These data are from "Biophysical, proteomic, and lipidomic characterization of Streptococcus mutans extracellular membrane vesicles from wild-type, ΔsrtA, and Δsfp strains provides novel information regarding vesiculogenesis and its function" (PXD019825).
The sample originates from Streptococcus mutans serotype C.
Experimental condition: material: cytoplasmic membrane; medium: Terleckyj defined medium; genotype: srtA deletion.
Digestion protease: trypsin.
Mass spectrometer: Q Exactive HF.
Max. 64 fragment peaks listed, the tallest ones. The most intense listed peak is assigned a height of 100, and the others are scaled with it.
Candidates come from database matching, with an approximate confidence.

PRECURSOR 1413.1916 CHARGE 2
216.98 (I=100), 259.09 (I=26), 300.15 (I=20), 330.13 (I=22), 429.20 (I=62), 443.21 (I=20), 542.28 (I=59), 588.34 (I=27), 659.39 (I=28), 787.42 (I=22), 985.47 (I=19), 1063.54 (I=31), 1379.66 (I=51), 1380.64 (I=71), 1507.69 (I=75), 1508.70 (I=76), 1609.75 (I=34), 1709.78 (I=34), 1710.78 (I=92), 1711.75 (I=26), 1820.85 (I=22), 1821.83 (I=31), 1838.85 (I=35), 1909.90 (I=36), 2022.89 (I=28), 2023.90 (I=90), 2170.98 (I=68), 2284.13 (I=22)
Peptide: VAEEIIFNAQTTGASN[Deamidated]DFEQATQLAR [80%]
Observed mass: 2824.369 Da
Marked peaks:
* 588.34 = y5
* 659.39 = y6
* 1063.54 = y9
* 1380.64 = y12
* 1508.70 = y14
* 1609.75 = y15
* 1710.78 = y16
* 1838.85 = y17
* 2023.90 = y19
* 2170.98 = y20
* 2284.13 = y21
* 300.15 = b3
* 429.20 = b4
* 542.28 = b5
* 1909.90 = b18
* 1820.85 = y17-H2O
* 1821.83 = y17-NH3
* 259.09 = EE internal
* 330.13 = AEE internal
* 443.21 = AEEI internal